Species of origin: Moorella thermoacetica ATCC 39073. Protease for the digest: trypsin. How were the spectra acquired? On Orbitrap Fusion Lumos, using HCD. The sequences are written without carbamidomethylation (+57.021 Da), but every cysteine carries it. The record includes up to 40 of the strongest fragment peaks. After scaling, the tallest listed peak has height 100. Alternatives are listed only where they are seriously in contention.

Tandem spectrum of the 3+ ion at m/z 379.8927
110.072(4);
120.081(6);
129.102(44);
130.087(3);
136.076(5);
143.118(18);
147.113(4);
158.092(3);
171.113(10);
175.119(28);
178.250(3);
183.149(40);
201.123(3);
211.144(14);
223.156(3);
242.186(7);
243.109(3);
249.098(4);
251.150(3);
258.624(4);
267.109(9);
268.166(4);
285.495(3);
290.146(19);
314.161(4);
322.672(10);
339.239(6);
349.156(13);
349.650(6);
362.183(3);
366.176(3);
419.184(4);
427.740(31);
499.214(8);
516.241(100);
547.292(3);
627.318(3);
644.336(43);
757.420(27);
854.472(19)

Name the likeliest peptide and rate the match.
LGLPLKPEDR (high, 99%)

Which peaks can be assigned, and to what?
y4 = 516.241; y5 = 644.336; int(LP-CO) = 183.149; y7^2 = 427.740; y1 = 175.119; y6 = 757.420; y2 = 290.146; y7 = 854.472; a2 = 143.118; int(LP) = 211.144; y5^2 = 322.672; b2 = 171.113; y4-NH3 = 499.214; int(LK) = 242.186; int(PLK) = 339.239; int(GLP) = 268.166; y4^2 = 258.624; y5-NH3^2 = 314.161; y7^3 = 285.495; y1-NH3 = 158.092